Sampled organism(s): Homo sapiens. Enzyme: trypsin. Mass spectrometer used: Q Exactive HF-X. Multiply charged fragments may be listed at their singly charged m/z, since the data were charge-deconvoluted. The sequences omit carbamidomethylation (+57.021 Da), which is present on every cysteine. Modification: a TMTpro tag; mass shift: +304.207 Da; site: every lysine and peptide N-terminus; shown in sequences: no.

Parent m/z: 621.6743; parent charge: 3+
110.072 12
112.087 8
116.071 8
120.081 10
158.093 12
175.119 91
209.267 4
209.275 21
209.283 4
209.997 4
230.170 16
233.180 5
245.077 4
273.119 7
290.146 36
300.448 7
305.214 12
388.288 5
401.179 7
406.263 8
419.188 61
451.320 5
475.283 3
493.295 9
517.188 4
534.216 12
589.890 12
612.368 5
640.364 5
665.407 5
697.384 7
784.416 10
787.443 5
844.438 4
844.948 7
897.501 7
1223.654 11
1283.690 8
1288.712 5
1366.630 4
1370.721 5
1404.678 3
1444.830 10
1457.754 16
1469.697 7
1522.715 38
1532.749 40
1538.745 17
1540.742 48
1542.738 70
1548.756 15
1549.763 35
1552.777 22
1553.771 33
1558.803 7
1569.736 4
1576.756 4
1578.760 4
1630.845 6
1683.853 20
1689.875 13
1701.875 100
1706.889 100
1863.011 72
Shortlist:
1) TSFGSLKDEDR | 99%
Theoretical neutral mass: 1862.0031 Da
Backbone bonds with an ion: 10 of 10
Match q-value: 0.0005
Organism: Homo sapiens
Measured neutral mass: 1862.001 Da
Residues the ladder does not order: none
Assigned peaks:
112.087,immonium R-NH3
120.081,immonium F
158.093,y1-NH3
175.119,y1
273.119,y2-NH3
290.146,y2
305.214,cleaved tag
401.179,y3-H2O
406.263,b1
419.188,y3
475.283,b2-H2O
493.295,b2
517.188,y4-NH3
534.216,y4
612.368,a3
640.364,b3
665.407,b7(2+)
697.384,b4
784.416,b5
787.443,b9(2+)
844.948,b10(2+)
897.501,b6
1223.654,y8
1370.721,y9
1444.830,b8
1457.754,y10
1863.011,parent